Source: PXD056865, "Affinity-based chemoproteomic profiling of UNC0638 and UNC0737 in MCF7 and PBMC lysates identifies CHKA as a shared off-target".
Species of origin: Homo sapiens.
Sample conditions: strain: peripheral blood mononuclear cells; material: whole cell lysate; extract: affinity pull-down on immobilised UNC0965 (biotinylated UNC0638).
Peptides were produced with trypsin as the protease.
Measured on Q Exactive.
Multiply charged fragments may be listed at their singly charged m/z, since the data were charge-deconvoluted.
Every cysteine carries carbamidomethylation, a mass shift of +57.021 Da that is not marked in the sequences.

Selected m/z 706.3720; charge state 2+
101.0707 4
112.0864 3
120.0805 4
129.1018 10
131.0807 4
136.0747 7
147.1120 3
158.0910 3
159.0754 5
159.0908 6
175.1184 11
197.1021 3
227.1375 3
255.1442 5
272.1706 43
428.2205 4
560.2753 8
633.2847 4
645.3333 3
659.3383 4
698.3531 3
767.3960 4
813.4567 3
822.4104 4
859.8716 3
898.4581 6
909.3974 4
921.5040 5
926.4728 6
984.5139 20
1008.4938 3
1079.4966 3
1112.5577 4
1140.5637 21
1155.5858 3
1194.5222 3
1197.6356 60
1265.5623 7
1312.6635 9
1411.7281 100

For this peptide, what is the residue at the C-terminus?
Arginine, written R.

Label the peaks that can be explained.
y1 +R: 175.1184
y2 +P: 272.1706
y5 +MIE: 645.3333
y8 +PLE: 984.5139
y10 +GR: 1197.6356
y11 +N(+0.98): 1312.6635
b4: 428.2205
b7 +PLE: 767.3960
b10 +MIE: 1140.5637
y1-17: 158.0910
y2-17: 255.1442
p: 1411.7281
imm(R-17): 112.0864

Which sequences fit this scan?
VN(+0.98)GRPLEMIEPR
Confidence in the match: 99%
Other candidates: n/a

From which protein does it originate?
Small ribosomal subunit protein uS9 (RPS16, P62249), residues 34 to 45.

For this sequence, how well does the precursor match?
The calculated value is m/z 706.3717, and the resulting error is +0.4 ppm.

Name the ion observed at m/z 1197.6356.
That's y10 at m/z 1197.6356, in other words the last 10 residues (GRPLEMIEPR), charge 1+.

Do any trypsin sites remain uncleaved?
The peptide contains none.